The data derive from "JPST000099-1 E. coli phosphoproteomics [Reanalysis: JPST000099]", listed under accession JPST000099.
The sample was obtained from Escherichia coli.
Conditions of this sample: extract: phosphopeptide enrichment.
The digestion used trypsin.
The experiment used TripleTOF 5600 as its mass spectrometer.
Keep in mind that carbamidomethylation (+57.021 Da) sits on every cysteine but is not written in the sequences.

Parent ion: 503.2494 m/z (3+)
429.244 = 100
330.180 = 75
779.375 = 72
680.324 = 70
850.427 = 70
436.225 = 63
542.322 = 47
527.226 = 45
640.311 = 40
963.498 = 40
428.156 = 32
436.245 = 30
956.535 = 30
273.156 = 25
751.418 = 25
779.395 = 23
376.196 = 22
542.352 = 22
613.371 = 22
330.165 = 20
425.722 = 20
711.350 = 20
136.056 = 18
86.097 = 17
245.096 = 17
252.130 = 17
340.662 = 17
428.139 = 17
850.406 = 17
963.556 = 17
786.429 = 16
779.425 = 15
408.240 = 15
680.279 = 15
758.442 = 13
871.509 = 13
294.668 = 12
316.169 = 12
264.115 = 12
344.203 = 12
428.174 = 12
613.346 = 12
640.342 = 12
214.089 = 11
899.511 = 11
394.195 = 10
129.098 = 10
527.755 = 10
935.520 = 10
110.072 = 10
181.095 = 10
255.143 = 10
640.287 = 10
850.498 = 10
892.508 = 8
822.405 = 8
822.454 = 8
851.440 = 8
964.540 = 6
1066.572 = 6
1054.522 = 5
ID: EPARPM(+15.99)VAIVGGS(+79.97)K
Assignment confidence: high
Not ruled out: none
Molecular formula: C61H107N18O22PS
Error: -0.1 ppm
Explained intensity: 54%
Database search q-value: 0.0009
Source protein: Phosphoglycerate kinase (pgk, Q8XD03)
Observed mass: 1506.726 Da
Order not fixed by the main ion series: E1-R4, P5-V7, G11-K14
Fragment annotation:
m/z 428.156: y4
m/z 527.226: y5
m/z 264.115: y5^2
m/z 640.311: y6
m/z 711.350: y7
m/z 1054.522: y10
m/z 527.755: y10^2
m/z 273.156: y3-H3PO4
m/z 330.180: y4-H3PO4
m/z 429.244: y5-H3PO4
m/z 613.371: y7-H3PO4
m/z 956.535: y10-H3PO4
m/z 436.225: b4-H2O
m/z 680.324: b6-H2O
m/z 340.662: b6-H2O^2
m/z 779.395: b7-H2O
m/z 850.427: b8-H2O
m/z 425.722: b8-H2O^2
m/z 963.498: b9-H2O
m/z 245.096: int. PM(+15.99)
m/z 86.097: Imm-L/I